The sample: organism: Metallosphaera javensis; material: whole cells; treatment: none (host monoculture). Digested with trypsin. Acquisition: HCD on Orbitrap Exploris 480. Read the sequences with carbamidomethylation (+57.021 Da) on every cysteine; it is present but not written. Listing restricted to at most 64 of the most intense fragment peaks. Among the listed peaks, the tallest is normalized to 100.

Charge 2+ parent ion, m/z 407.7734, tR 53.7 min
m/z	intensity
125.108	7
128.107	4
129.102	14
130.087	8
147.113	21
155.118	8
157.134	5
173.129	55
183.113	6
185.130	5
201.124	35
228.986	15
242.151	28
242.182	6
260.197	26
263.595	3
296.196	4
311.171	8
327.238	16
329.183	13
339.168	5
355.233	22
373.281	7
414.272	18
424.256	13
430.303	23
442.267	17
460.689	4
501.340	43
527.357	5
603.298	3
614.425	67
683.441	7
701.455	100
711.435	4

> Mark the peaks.
y1 +K 147.113, y2 +I 260.197, y3 +L 373.281, y4 +G 430.303, y5 +A 501.340, y6 +L 614.425, y7 +S 701.455, b2 +LS 201.124, b5 +LAG 442.267, y1-H2O 129.102, y1-NH3 130.087, y7-H2O 683.441, b2-H2O 183.113, b3-H2O 296.196, b5-H2O 424.256, a2 173.129, a5 414.272, internal LA-CO 157.134, internal LA 185.130, internal LAG 242.151, internal SLAG 329.183, internal LAGL 355.233

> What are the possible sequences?
1. LSLAGLIK (confidence 0.99)